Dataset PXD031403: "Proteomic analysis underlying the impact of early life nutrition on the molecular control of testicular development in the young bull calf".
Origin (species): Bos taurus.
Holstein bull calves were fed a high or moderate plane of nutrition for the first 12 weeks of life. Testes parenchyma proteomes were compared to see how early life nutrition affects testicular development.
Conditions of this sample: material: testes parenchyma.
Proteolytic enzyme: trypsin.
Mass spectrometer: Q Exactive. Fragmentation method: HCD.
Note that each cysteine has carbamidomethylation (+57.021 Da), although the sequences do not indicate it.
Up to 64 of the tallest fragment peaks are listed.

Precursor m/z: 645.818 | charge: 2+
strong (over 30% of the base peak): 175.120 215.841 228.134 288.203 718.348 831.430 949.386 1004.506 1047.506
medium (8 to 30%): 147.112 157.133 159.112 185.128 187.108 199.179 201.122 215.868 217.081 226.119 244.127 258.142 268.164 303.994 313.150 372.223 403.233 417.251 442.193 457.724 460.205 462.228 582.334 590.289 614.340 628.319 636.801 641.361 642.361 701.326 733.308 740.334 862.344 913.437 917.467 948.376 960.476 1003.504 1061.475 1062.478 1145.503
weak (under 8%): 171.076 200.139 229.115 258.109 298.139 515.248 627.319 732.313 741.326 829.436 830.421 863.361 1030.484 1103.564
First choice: SGVSEIQQTADR - very high, 99%
Theoretical neutral mass: 1289.6212 Da | Explained intensity: 32% | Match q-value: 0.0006 | Protein's organism: Bos taurus | Measured neutral mass: 1289.621 Da | Order not shown by the fragments: S1-V3, T9-D11
Matched peaks:
- y1+, 175.120
- b3-H2O+, 226.119
- b3+, 244.127
- b4-H2O+, 313.150
- b5-H2O+, 442.193
- b5+, 460.205
- y4+, 462.228
- y9-H2O++, 515.248
- y5+, 590.289
- prec-H2O++, 636.801
- y6-NH3+, 701.326
- y6+, 718.348
- y7+, 831.430
- b9-NH3+, 913.437
- y8+, 960.476
- y9-NH3+, 1030.484
- y9+, 1047.506